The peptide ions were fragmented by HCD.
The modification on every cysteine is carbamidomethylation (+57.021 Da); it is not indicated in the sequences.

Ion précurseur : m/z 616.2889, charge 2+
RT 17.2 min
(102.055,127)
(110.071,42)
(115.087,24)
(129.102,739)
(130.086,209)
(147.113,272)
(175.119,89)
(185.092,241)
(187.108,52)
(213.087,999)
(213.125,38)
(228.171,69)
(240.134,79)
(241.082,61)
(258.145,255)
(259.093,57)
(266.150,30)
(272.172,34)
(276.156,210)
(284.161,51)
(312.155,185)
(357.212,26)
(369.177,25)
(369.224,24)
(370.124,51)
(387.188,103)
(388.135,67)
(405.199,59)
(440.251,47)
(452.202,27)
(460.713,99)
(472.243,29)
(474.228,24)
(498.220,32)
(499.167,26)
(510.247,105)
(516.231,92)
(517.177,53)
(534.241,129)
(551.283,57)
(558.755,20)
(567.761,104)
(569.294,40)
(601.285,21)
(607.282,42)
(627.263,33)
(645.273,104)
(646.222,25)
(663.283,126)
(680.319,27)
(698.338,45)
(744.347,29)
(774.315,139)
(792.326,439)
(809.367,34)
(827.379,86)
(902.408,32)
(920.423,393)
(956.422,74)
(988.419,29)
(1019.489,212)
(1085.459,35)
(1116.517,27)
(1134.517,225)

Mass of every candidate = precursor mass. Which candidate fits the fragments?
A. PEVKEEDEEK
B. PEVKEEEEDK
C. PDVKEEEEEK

(C)

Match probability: 0.99
Peak identities:
ion	m/z
E immonium	102.055
y1-H2O	129.102
y1-NH3	130.086
y1	147.113
a2	185.092
b2	213.087
int. VK	228.171
int. EE-H2O	241.082
y2-H2O	258.145
int. EE	259.093
y2	276.156
a3	284.161
b3	312.155
int. VKE	357.212
int. EEE-H2O	370.124
y3-H2O	387.188
int. EEE	388.135
y3	405.199
b4	440.251
y7-NH3++	452.202
y7++	460.713
int. DVKE	472.243
y8++	510.247
y4-H2O	516.231
int. EEEE	517.177
y4	534.241
b5-H2O	551.283
y9-H2O++	558.755
y9++	567.761
b5	569.294
prec-H2O++	607.282
y5-H2O	645.273
y5	663.283
b6-H2O	680.319
b6	698.338
y6-H2O	774.315
y6	792.326
b7-H2O	809.367
b7	827.379
y7-H2O	902.408
y7	920.423
b8	956.422
y8	1019.489
b9	1085.459
y9	1134.517